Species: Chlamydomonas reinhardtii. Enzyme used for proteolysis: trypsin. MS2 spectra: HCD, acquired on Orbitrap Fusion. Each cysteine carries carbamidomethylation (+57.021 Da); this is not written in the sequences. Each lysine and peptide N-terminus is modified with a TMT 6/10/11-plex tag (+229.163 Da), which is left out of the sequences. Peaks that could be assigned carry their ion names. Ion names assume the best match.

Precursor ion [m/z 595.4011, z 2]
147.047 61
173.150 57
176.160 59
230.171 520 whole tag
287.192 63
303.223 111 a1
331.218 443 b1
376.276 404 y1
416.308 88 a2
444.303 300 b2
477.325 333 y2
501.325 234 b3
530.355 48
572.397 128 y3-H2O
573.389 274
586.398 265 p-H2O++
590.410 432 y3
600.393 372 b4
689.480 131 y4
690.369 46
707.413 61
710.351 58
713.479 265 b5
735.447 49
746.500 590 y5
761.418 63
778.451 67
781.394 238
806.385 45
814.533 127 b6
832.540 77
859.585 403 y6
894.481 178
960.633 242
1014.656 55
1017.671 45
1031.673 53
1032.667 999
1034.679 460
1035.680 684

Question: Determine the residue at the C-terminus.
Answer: Lysine [K].

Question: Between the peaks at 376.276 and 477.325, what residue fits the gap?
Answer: It works out to 101.049, which fits threonine (T) (residue mass 101.048).

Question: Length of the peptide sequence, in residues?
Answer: 7 amino acid residues.

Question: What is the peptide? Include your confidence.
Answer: TIGVLTK
Posterior probability: 0.99